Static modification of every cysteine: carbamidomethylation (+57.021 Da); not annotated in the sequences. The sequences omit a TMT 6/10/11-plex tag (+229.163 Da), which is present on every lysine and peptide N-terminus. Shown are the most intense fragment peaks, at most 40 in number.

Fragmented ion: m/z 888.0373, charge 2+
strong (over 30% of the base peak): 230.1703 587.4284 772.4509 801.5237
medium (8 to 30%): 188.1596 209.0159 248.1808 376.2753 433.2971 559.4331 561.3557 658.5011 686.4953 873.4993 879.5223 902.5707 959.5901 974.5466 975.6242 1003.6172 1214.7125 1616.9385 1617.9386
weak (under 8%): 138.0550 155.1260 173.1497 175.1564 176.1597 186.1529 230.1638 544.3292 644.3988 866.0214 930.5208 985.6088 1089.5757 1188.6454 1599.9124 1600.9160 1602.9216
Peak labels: 230.1703 intact tag, 376.2753 y1, 433.2971 y2, 544.3292 y3-NH3, 559.4331 a1, 561.3557 y3, 587.4284 b1, 658.5011 a2, 686.4953 b2, 772.4509 y5, 801.5237 b3, 873.4993 y6, 879.5223 p-NH3(2+), 902.5707 b4, 974.5466 y7, 975.6242 a5, 985.6088 b5-H2O, 1003.6172 b5, 1089.5757 y8, 1188.6454 y9, 1214.7125 b7
Interpretation: KVDTTPNQGK (confident)
Molecular formula: C69[13C]12H138N17[15N]3O23
Precursor error: +2.4 ppm
From protein: Ribosome-binding protein 1 (RRBP1, Q9P2E9)
Order not fixed by the main ion series: P6-N7

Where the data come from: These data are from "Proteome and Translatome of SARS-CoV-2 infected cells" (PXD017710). organism=Homo sapiens. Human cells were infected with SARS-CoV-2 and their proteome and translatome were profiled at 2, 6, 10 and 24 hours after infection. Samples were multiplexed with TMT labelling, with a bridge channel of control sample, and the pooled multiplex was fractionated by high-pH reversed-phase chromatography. Sample details: run type: fraction series; material: cells; fraction: 5. Protein digestion was performed with trypsin. Tandem mass spectra were obtained on Q Exactive HF by means of HCD fragmentation.